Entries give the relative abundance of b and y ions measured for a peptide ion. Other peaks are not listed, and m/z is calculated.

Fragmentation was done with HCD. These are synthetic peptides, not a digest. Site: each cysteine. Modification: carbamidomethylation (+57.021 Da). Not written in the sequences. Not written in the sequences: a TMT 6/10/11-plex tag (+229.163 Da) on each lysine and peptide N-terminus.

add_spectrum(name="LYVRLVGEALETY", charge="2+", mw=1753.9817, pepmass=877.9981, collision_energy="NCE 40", moz=np.array([1412.742, 1343.825, 1249.679, 1230.741, 1159.704, 1030.661, 874.571, 787.461, 761.487, 736.937, 672.416, 615.874, 605.386, 580.355, 515.834, 506.318, 487.323, 343.254, 283.129, 182.081]), h=np.array([0.060, 0.030, 0.060, 0.130, 0.310, 0.030, 0.030, 0.040, 0.080, 0.420, 0.340, 0.590, 0.230, 1.000, 0.090, 0.300, 0.050, 0.320, 0.340, 0.540]), annotation=["y12", "b10", "y11", "b9", "b8", "b7", "b5", "b12^2", "b4", "b11^2", "b10^2", "b9^2", "b3", "b8^2", "b7^2", "b2", "b6^2", "b1", "y2", "y1"])

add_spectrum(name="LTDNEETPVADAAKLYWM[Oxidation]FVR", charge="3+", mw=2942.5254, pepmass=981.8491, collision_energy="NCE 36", moz=np.array([1556.764, 1414.690, 1299.663, 1228.626, 1193.109, 1188.628, 1095.588, 1032.505, 1030.518, 1014.057, 1007.045, 957.515, 956.521, 931.457, 802.414, 765.429, 754.370, 729.910, 694.392, 673.372, 568.291, 559.329, 444.302, 421.256, 343.254, 274.187, 175.119]), h=np.array([0.073, 0.415, 0.098, 0.171, 0.073, 0.146, 0.317, 0.976, 0.098, 0.293, 0.049, 0.463, 0.171, 0.683, 0.463, 0.488, 0.049, 0.049, 0.024, 0.244, 0.024, 1.000, 0.195, 0.122, 0.659, 0.049, 0.585]), annotation=["b13", "b11", "b10", "b9", "y18^2", "b17^2", "b16^2", "b7", "y7", "b15^2", "y15^2", "b14^2", "y14^2", "b6", "b5", "y10^2", "y5", "y9^2", "y8^2", "b4", "y4", "b3", "b2", "y3", "b1", "y2", "y1"])

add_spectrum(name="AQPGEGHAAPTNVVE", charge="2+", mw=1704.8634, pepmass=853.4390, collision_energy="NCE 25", moz=np.array([1277.612, 1048.537, 994.495, 977.500, 906.463, 800.415, 779.912, 769.404, 730.378, 729.378, 712.383, 680.844, 658.341, 623.823, 573.299, 524.772, 489.254, 453.735, 429.266, 301.207]), h=np.array([0.020, 0.340, 0.010, 0.110, 0.060, 0.020, 0.800, 0.020, 1.000, 0.100, 0.040, 0.250, 0.320, 0.050, 0.010, 0.080, 0.020, 0.010, 0.080, 0.020]), annotation=["y13", "b9", "y10", "b8", "b7", "y8", "b14^2", "b6", "b13^2", "y7", "b5", "b12^2", "y6", "b11^2", "b10^2", "b9^2", "b8^2", "b7^2", "b2", "b1"])

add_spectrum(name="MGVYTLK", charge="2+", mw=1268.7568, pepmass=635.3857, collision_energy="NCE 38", moz=np.array([909.561, 894.496, 852.539, 781.412, 753.471, 680.364, 590.407, 517.301, 489.360, 418.232, 376.276, 361.211]), h=np.array([0.480, 0.190, 0.090, 0.410, 0.700, 0.490, 0.570, 0.810, 0.340, 0.700, 1.000, 0.620]), annotation=["y6", "b6", "y5", "b5", "y4", "b4", "y3", "b3", "y2", "b2", "y1", "b1"])

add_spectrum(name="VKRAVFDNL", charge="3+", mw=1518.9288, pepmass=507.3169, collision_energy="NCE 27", moz=np.array([694.924, 637.903, 580.389, 421.802, 246.145, 132.102]), h=np.array([1.000, 0.555, 0.111, 0.111, 0.111, 0.444]), annotation=["b8^2", "b7^2", "b6^2", "b3^2", "y2", "y1"])

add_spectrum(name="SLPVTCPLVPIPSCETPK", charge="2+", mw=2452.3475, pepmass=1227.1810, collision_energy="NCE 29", moz=np.array([1981.034, 1879.986, 1827.955, 1726.907, 1566.876, 1469.823, 1406.828, 1356.740, 1293.744, 1257.671, 1196.691, 1160.618, 1097.623, 1069.084, 1047.534, 1012.542, 950.481, 887.486, 863.957, 863.449, 727.455, 703.419, 629.339, 626.407, 574.376, 527.339, 473.328, 430.286, 376.276, 317.202]), h=np.array([0.030, 0.010, 0.050, 0.050, 0.200, 0.020, 0.170, 0.080, 0.010, 1.000, 0.740, 0.020, 0.230, 0.020, 0.520, 0.040, 0.020, 0.270, 0.010, 0.040, 0.120, 0.020, 0.020, 0.140, 0.100, 0.020, 0.330, 0.270, 0.160, 0.090]), annotation=["b16", "b15", "y14", "y13", "y12", "y11", "b11", "y10", "b10", "y9", "b9", "y8", "b8", "y17^2", "y7", "y16^2", "y6", "b6", "y13^2", "y5", "b5", "y4", "y9^2", "b4", "y3", "b3", "y2", "b2", "y1", "b1"])